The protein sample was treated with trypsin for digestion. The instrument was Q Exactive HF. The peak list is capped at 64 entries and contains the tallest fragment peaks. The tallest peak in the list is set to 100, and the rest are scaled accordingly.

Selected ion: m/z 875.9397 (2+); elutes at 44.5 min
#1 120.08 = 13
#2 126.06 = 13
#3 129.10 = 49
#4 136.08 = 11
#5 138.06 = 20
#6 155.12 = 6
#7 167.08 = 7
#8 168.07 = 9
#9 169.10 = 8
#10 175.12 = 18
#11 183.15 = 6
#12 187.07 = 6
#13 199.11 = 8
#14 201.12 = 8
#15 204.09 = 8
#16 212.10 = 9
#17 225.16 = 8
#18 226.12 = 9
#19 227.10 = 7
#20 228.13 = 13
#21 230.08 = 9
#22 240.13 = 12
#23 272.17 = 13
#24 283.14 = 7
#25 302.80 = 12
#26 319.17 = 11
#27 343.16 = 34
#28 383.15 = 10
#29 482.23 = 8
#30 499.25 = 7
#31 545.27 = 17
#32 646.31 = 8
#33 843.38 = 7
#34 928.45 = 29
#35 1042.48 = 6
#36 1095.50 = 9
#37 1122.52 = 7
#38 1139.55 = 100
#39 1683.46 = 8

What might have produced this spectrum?
GVINDIPNPGQTPEGSR
Confidence: near certain, 99%

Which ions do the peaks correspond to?
1139.55 y11, 129.10 a2, 343.16 int(IND), 928.45 y9, 175.12 y1, 545.27 y5, 228.13 int(IN), 319.17 y3, 230.08 int(ND), 212.10 int(PN), 199.11 int(TP), 646.31 y6, 482.23 b5-NH3, 227.10 int(PE), 499.25 b5, 283.14 int(PGQ), 1122.52 y11-NH3, 1042.48 y10, 187.07 int(EG)

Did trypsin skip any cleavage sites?
Missed cleavages: none.

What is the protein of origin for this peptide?
Transcription factor ncaA (ncaA, Q4WN10, Aspergillus fumigatus), residues 137 to 153 (not unique: other genes encoding it, 7).

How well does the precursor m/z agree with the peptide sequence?
Calc. m/z 875.9396, error +0.2 ppm.